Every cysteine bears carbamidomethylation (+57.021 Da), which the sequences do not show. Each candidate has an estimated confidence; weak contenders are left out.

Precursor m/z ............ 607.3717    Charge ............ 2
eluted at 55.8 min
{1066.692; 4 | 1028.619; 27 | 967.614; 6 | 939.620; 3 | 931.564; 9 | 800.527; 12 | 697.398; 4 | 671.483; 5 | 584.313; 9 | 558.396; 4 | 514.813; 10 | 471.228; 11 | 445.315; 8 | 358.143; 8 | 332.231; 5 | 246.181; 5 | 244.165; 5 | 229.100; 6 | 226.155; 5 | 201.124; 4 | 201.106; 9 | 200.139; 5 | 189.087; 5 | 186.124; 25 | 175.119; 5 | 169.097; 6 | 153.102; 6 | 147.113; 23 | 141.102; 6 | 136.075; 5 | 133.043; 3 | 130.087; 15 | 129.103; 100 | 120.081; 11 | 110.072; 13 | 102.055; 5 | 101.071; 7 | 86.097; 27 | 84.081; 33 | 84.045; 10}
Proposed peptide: GKPMELIIGKK (near certain)
PTMs: none | Chemical formula: C55H100N14O14S | Precursor error: +2.0 ppm | Explained intensity: 76% | Backbone bonds with an ion: 8 of 10 | Stretches of unproven order: G1-K2, G9-K10
Interpreted peaks: {"imm E-H2O": 84.045, "imm K-NH3": 84.081, "imm L/I": 86.097, "imm E": 102.055, "y1-H2O+": 129.103, "y1-NH3+": 130.087, "y1+": 147.113, "b2-NH3+": 169.097, "b2+": 186.124, "y3+": 332.231, "int PME": 358.143, "y4+": 445.315, "int PMEL": 471.228, "y9++": 514.813, "y5+": 558.396, "int PMELI": 584.313, "y6+": 671.483, "int PMELII": 697.398, "y7+": 800.527, "y8+": 931.564, "y9+": 1028.619}

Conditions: In terms of species, the sample is from Homo sapiens. Sample details: material: cell line; strain: OVCAR5. Digestion was done with trypsin. MS2 fragmentation method: HCD.